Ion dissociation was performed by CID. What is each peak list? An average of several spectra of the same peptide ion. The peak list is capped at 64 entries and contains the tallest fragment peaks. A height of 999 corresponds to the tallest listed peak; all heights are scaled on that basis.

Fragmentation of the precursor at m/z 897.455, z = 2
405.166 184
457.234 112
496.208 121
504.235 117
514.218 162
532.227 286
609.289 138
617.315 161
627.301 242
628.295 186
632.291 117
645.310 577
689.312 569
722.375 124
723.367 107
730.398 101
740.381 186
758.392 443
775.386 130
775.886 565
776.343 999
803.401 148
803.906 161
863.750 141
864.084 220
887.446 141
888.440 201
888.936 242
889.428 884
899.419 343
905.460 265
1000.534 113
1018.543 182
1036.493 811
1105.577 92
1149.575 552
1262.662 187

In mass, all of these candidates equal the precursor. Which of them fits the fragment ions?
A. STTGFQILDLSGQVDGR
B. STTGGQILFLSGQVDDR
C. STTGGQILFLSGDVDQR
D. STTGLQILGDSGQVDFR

B (STTGGQILFLSGQVDDR).

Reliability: very strong, 99%
Explained peaks: y7 776.343, y8 889.428, y9 1036.493, b7 645.310, y6 689.312, y10 1149.575, b8 758.392, b6 532.227, b9 905.460, prec-NH3^2 888.936, b7-H2O 627.301, prec-H2O^2 888.440, y11 1262.662, b8-H2O 740.381, b7-H2O 13C 628.295, y3 405.166, b10 1018.543, b6-H2O 514.218, a7 617.315, y15^2 13C 803.906, y15^2 803.401, b9-H2O 887.446, y5 632.291, y4 504.235, b10-H2O 1000.534, a8 730.398, b11 1105.577